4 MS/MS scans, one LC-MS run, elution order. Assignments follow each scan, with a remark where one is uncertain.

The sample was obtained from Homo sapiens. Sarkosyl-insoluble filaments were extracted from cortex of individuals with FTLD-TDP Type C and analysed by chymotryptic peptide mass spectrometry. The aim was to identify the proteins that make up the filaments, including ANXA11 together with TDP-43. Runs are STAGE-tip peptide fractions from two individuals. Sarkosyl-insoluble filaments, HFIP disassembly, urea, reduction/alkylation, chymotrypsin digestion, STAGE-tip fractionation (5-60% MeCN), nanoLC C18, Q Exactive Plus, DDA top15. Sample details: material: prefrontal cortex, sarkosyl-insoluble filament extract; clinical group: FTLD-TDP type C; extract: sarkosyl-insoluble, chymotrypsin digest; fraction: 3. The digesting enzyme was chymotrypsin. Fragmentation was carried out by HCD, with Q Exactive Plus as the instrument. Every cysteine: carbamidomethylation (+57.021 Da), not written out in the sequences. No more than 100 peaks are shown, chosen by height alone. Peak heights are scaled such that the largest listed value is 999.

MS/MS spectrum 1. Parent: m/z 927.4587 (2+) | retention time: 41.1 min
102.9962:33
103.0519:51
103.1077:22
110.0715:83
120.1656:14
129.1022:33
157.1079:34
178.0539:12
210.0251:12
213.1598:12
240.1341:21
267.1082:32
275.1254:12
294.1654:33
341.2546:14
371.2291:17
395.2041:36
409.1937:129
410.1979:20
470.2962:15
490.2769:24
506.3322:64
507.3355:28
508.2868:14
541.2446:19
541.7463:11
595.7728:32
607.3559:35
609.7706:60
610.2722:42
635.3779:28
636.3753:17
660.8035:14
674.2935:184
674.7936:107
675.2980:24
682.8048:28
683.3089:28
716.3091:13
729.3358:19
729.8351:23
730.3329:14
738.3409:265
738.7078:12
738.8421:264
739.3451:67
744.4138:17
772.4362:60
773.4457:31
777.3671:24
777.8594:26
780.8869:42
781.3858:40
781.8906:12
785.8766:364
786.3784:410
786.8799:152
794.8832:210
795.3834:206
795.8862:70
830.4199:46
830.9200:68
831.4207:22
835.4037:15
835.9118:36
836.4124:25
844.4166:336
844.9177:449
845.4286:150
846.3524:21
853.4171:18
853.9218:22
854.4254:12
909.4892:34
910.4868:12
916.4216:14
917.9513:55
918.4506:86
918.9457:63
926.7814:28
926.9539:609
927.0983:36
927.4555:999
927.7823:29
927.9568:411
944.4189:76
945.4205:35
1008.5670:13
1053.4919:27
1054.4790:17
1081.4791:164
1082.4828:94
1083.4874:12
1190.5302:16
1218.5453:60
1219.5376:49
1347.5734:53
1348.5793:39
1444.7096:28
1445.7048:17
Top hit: RHDSGYEVHHQ(+0.98)KLVF via the M+1 peak
Estimated probability: 0.90
Bonds covered: 11 of 14
Ions assigned: precursor^2 13C = 927.46, precursor^2 = 926.95, b14^2 13C = 844.92, precursor^2 13C2 = 927.96, b13-NH3^2 = 786.38, b13-H2O^2 = 785.88, b14^2 = 844.42, b12^2 = 738.34, b12^2 13C = 738.84, b13^2 = 794.88, b13^2 13C = 795.38, b11^2 = 674.29, b9 = 1081.48, b13-NH3^2 13C = 786.88, b3 = 409.19, b11^2 13C = 674.79, b9 13C = 1082.48, precursor-NH3^2 = 918.45, immonium H = 110.07, b8 = 944.42, b13^2 13C2 = 795.89, b12^2 13C2 = 739.35, y4 = 506.33, precursor-NH3^2 13C = 918.95, b10 = 1218.55, y6 = 772.44, b10^2 = 609.77, precursor-H2O^2 = 917.95, b11 = 1347.57, b10^2 13C = 610.27, b11 13C = 1348.58, int(HQ(+0.98)K) = 395.20, b14-NH3^2 = 835.91, b8 13C = 945.42, y7 = 909.49, b2 = 294.17, int(HQ(+0.98)) = 267.11, y6 13C = 773.45, y5 = 635.38, y4 13C = 507.34, y12 = 1444.71, b14-NH3^2 13C = 836.41, b11^2 13C2 = 675.30, b12-NH3^2 = 729.84, b3 13C = 410.20, b9^2 = 541.24, b12-H2O^2 = 729.34, y5 13C = 636.38, y12 13C = 1445.70, int(Q(+0.98)KL) = 371.23, b14-H2O^2 = 835.40, int(Q(+0.98)KLV) = 470.30, a8 = 916.42, int(KLV) = 341.25, b12-NH3^2 13C = 730.33, int(HQ(+0.98)KL) = 508.29, b6 = 716.31, y8 = 1008.57, b9 13C2 = 1083.49, y7 13C = 910.49, int(LV) = 213.16, int(HH) = 275.13, b9^2 13C = 541.75

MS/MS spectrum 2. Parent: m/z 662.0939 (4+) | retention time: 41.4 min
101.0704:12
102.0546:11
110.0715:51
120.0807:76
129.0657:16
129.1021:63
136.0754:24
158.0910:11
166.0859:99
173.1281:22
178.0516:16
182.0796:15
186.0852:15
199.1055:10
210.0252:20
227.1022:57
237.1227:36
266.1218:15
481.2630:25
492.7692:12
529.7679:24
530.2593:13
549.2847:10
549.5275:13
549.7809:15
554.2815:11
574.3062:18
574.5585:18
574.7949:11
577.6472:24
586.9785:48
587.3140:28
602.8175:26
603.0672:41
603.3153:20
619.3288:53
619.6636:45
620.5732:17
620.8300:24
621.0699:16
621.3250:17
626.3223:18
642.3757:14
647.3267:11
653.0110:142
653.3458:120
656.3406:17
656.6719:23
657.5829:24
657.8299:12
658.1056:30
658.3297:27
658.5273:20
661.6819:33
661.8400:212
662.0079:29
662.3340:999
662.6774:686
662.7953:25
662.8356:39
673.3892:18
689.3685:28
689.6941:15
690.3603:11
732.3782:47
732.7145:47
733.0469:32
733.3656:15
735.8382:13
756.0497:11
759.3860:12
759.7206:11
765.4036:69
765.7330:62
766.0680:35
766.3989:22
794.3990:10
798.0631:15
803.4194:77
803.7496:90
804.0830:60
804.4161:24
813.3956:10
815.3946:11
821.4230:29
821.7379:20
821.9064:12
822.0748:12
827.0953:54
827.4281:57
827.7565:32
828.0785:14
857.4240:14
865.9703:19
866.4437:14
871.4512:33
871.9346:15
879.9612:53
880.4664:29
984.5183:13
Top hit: HQDEKKKLEDKKKSLDDEVNAF via the M+1 peak
Estimated probability: 0.60
Next best: HQDEKKKLEDKKKSLDDEVN(+0.98)AF - 0.10
Either deamidation, or the instrument picked a heavier isotope.
Ions assigned under the best match: precursor^4 = 661.84, y1 = 166.09, b20^3 13C = 803.75, b20^3 = 803.42, immonium F = 120.08, b19^3 = 765.40, b19^3 13C = 765.73, b20^3 13C2 = 804.08, b21^3 13C = 827.43, b21^3 = 827.10, immonium H = 110.07, b18^3 13C = 732.71, b18^3 = 732.38, y2 = 237.12, b19^3 13C2 = 766.07, b18^3 13C2 = 733.05, b21^3 13C2 = 827.76, b17^3 = 689.37, precursor-NH3^4 = 657.58, b20^3 13C3 = 804.42, b19^3 13C3 = 766.40, b10^2 = 626.32, b2 = 266.12, precursor-NH3^4 13C = 657.83, immonium Q = 101.07, b11^2 = 690.36, immonium E = 102.05

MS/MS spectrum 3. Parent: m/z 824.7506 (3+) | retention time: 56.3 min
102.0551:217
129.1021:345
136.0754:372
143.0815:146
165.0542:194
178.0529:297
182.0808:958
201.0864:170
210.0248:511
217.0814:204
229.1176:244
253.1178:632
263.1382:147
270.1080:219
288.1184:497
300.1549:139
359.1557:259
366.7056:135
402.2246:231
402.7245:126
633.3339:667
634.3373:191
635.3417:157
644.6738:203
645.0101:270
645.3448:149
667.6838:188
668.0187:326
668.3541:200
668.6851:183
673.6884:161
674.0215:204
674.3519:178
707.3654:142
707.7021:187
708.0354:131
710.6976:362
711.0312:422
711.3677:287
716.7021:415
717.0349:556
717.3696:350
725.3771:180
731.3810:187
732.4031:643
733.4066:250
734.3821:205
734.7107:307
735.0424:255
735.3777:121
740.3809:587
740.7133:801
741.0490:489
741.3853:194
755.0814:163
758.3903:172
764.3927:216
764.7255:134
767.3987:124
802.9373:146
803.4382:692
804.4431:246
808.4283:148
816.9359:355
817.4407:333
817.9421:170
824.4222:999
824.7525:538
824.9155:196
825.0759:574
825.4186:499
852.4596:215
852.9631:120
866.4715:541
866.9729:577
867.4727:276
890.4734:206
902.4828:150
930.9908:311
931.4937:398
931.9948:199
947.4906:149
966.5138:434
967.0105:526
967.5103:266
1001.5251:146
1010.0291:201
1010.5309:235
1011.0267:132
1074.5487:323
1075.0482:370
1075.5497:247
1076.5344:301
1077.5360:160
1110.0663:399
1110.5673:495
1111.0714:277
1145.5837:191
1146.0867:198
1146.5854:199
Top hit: RYLAEVASGEKKNSVVEASEAAY via the M+1 peak
Estimated probability: 0.99
Bonds covered: 15 of 22
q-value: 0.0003
Ions assigned: precursor^3 = 824.42, y1 = 182.08, b7 = 803.44, b5 = 633.33, b6 = 732.40, y2 = 253.12, b16^2 13C = 866.97, b16^2 = 866.47, precursor^3 13C = 824.75, b18^2 13C = 967.01, int(EAS) = 288.12, b21^2 13C = 1110.57, b18^2 = 966.51, b21^2 = 1110.07, b17^2 13C = 931.49, immonium Y = 136.08, b20^2 13C = 1075.05, b15^2 = 816.94, b15^2 13C = 817.44, b20^2 = 1074.55, b17^2 = 930.99, b10 = 1076.53, b21^2 13C2 = 1111.07, b16^2 13C2 = 867.47, b18^2 13C2 = 967.51, int(ASEA) = 359.16, b6 13C = 733.41, b20^2 13C2 = 1075.55, b7 13C = 804.44, int(EV) = 229.12, b19^2 13C = 1010.53, b7^2 = 402.22, int(EAS-H2O) = 270.11, immonium E = 102.06, b8 = 890.47, int(SE) = 217.08, b19^2 = 1010.03, b22^2 13C2 = 1146.59, b17^2 13C2 = 931.99, b22^2 13C = 1146.09, b22^2 = 1145.58, b5 13C = 634.34, b14-H2O^2 = 758.39, int(AE) = 201.09, b15^2 13C2 = 817.94, b10 13C = 1077.54, b5 13C2 = 635.34, b9 = 947.49, b15-NH3^2 = 808.43, int(AA) = 143.08, int(AEV) = 300.15, b6^2 = 366.71, b19^2 13C2 = 1011.03, b7^2 13C = 402.72, b14^2 = 767.40

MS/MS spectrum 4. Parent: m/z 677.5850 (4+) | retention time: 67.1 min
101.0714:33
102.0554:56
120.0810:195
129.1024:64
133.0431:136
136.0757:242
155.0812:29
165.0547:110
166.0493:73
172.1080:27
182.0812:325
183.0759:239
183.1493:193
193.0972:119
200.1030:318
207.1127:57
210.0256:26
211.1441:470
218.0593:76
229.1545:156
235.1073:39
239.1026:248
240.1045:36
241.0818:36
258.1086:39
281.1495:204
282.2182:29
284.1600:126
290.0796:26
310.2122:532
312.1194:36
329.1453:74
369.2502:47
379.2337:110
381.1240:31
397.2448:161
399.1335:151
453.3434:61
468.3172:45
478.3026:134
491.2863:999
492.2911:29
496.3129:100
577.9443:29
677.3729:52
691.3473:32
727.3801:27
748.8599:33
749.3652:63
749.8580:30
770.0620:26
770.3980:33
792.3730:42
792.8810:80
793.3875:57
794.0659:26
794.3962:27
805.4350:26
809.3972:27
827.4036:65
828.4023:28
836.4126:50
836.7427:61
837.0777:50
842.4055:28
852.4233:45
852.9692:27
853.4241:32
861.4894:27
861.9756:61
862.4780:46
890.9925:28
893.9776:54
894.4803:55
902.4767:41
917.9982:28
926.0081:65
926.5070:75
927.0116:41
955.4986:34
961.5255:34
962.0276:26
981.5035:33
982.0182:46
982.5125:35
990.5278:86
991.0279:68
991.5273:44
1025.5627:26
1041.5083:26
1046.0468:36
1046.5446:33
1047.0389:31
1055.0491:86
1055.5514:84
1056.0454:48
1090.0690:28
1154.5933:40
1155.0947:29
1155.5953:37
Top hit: AQEAEAARVDLQKKAQALQEECGY via the M+1 peak
Estimated probability: 0.98
Bonds covered: 12 of 23
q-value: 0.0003
Ions assigned: y1 = 182.08, b2 = 200.10, y2 = 239.10, immonium Y = 136.08, b2-NH3 = 183.08, y3 = 399.13, immonium C(cam) = 133.04, b3 = 329.15, b8 = 827.40, y22^3 13C = 836.74, immonium E = 102.06, y22^3 13C2 = 837.08, y22^3 = 836.41, b11 = 1154.59, b11 13C = 1155.60, y2 13C = 240.10, b3-NH3 = 312.12, b18^2 = 961.53, immonium Q = 101.07, b21^3 13C = 770.40, y3-H2O = 381.12, b20^2 = 1090.07, b8 13C = 828.40, b23^3 = 842.41, b8-H2O = 809.40, a2 = 172.11, b18^2 13C = 962.03, b15^2 = 805.44, b19^2 = 1025.56, b21^3 = 770.06, b10 = 1041.51